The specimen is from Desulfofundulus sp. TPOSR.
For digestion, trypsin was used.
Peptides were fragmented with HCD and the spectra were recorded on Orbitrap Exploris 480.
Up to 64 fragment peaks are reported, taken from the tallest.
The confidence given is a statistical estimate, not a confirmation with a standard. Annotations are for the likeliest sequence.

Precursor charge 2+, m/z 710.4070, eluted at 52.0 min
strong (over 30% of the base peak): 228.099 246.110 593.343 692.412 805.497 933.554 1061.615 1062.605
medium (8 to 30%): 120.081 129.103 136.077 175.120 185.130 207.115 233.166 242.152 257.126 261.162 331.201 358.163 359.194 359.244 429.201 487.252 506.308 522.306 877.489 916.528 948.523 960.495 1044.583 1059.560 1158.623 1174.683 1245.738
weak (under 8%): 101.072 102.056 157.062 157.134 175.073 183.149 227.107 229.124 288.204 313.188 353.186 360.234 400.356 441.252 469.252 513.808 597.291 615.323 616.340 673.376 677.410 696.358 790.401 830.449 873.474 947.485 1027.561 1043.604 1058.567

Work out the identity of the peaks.
101.072 is Imm-Q; 120.081 is Imm-F; 157.062 is b2-H2O; 157.134 is internal AL-CO; 175.073 is b2; 175.120 is y1; 185.130 is internal AL; 228.099 is b3-H2O; 242.152 is internal LQ; 246.110 is b3; 257.126 is internal QQ; 288.204 is y2; 313.188 is internal ALQ; 331.201 is a4; 359.194 is b4; 359.244 is y3; 487.252 is b5; 506.308 is y4; 522.306 is y9-H2O²⁺; 593.343 is y5; 692.412 is y6; 805.497 is y7; 916.528 is y8-NH3; 933.554 is y8; 1043.604 is y9-H2O; 1044.583 is y9-NH3; 1061.615 is y9; 1245.738 is y11

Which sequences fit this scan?
1. SSALQQLVSFALR	0.99